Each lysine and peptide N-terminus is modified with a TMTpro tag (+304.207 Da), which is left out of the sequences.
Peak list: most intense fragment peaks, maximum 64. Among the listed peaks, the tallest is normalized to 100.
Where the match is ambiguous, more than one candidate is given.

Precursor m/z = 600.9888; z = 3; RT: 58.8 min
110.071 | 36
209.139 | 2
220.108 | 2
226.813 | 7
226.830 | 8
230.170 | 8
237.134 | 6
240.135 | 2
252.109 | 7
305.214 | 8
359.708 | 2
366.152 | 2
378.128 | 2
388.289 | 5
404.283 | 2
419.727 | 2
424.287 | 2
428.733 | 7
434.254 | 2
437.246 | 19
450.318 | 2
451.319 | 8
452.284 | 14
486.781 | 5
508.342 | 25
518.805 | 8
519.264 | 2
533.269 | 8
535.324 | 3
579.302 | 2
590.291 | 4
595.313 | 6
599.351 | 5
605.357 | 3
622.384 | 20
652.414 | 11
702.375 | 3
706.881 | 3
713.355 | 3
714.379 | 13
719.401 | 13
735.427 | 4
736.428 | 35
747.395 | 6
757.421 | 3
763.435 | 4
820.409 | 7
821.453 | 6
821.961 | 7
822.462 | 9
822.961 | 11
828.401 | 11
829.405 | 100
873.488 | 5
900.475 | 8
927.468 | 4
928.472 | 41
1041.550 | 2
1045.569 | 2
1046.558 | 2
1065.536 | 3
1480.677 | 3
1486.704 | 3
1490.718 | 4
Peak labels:
  110.071 Imm-H
  209.139 int VH-CO
  237.134 int VH
  252.109 int HN
  305.214 tag ion
  366.152 int HNN
  378.128 int FDD
  424.287 a1
  428.733 y5-NH3(2+)
  437.246 y5(2+)
  451.319 y1
  452.284 b1
  486.781 y6(2+)
  508.342 y2
  533.269 b6(2+)
  590.291 b7(2+)
  595.313 precursor-NH3(3+)
  599.351 b2
  605.357 y3-NH3
  622.384 y3
  714.379 b3
  719.401 y4-NH3
  736.428 y4
  829.405 b4
  873.488 y5
  900.475 a5
  928.472 b5
  1065.536 b6
Likeliest peptide: FFDDVHNNGK
Reliability: confident, 99%
Modified residues: only the fixed ones | Theoretical neutral mass: 1799.9452 Da | Precursor mass error: -0.3 ppm | Matched intensity: 72% | Bonds covered: 9 of 9 | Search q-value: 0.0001 | Source protein: Serine protein kinase (prkA, Q6MR70) | Species: Bdellovibrio bacteriovorus | Observed mass: 1799.945 Da | Residues the ladder does not order: none

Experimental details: Source species: Bdellovibrio bacteriovorus HD100. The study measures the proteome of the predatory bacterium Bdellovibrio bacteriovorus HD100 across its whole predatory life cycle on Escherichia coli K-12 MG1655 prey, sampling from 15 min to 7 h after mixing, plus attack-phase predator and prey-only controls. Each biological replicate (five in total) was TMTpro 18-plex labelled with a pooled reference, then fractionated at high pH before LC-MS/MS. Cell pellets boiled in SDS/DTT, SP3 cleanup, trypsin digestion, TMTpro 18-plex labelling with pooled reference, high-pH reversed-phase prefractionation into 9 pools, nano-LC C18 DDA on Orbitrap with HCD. Digested with trypsin. Instrument of acquisition: Orbitrap Fusion Lumos.